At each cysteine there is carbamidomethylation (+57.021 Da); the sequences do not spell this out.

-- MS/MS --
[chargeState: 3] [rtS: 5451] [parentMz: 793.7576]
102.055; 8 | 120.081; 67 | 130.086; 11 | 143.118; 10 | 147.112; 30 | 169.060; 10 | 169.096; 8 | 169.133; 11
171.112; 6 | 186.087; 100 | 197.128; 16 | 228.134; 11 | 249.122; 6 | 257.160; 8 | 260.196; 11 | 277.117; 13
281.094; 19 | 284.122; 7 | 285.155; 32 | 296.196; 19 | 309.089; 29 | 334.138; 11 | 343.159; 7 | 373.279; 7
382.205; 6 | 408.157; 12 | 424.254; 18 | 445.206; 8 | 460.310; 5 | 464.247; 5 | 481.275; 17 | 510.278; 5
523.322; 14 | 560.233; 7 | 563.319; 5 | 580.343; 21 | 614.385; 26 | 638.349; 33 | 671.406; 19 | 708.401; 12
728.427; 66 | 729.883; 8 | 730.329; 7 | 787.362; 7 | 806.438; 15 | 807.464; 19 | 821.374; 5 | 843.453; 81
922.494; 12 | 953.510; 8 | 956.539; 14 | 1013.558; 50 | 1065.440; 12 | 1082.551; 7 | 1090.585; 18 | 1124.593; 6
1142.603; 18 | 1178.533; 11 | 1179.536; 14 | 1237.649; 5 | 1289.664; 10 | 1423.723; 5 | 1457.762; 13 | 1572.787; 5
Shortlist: {"ANVPVVQVDPAFEGLDGGPGSLIK": "almost certain, 99%"}
Calculated mass: 2378.2482 Da
Mass error: +1.2 ppm
Backbone bonds with an ion: 20 of 23
Source protein: Adenosine 5'-phosphosulfate reductase (AXG93_960s1440, A0A176VIG3)
Location: 210-233
Taxon: Marchantia polymorpha
Stretches of unproven order: A1-N2, P10-A11, P19-G20
Assignments: 102.055 [immonium E]; 120.081 [immonium F]; 130.086 [y1-NH3]; 143.118 [int GL-CO]; 147.112 [y1]; 169.060 [b2-NH3]; 169.096 [int PA]; 169.133 [int VP-CO]; 171.112 [int GL]; 186.087 [b2]; 197.128 [int VP]; 228.134 [int VQ]; 249.122 [int FE-CO]; 257.160 [a3]; 260.196 [y2]; 277.117 [int FE]; 284.122 [int DPA]; 285.155 [b3]; 296.196 [int VPV]; 334.138 [int FEG]; 343.159 [int QVD]; 373.279 [y3]; 382.205 [b4]; 424.254 [int PVVQ]; 445.206 [int PAFE]; 460.310 [y4]; 464.247 [b5-NH3]; 481.275 [b5]; 523.322 [int PVVQV]; 563.319 [b6-NH3]; 580.343 [b6]; 614.385 [y6]; 638.349 [int PVVQVD]; 671.406 [y7]; 708.401 [b7]; 728.427 [y8]; 807.464 [b8]; 843.453 [y9]; 922.494 [b9]; 956.539 [y10]; 1013.558 [y11]; 1090.585 [b11]; 1124.593 [y12-H2O]; 1142.603 [y12]; 1237.649 [b12]; 1289.664 [y13]; 1423.723 [b14]; 1457.762 [y15]; 1572.787 [y16]

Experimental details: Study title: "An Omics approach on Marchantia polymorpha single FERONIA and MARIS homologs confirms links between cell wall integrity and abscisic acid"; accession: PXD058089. Sample origin: Marchantia polymorpha. Proteins were subjected to digestion with trypsin. The instrument was Q Exactive Plus, and the fragmentation method was HCD.